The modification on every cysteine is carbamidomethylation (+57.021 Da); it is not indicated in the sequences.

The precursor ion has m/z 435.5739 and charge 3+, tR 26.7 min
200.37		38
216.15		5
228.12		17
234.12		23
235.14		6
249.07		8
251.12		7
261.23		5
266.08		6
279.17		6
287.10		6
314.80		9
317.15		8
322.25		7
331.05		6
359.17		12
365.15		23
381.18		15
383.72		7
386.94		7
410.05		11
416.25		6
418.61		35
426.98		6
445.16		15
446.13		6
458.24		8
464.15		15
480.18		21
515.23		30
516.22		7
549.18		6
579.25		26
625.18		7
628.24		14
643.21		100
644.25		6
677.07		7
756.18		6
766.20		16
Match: QHPSVQLGVSPR
Est. probability: 99%
Matched intensity: 18% | Backbone bonds with an ion: 6 of 11 | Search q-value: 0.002 | Organism: Bacillus subtilis
Annotated peaks: 249.07 (b2-NH3) | 266.08 (b2) | 314.80 (y6++) | 359.17 (y3) | 458.24 (y4) | 515.23 (y5) | 516.22 (y5 iso1) | 549.18 (b5) | 628.24 (y6)

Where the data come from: The material is from Bacillus subtilis subsp. subtilis NCIB 3610 = ATCC 6051 = DSM 10. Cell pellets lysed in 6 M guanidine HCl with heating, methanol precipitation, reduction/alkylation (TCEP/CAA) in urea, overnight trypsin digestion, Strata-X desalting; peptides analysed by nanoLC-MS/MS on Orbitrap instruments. Conditions of this sample: strain: NCIB 3610; material: pellicle biofilm cells; time: 32 h. Proteins were digested with trypsin. Precursor fragmentation: HCD. Fragment m/z values are accurate only to about 0.5.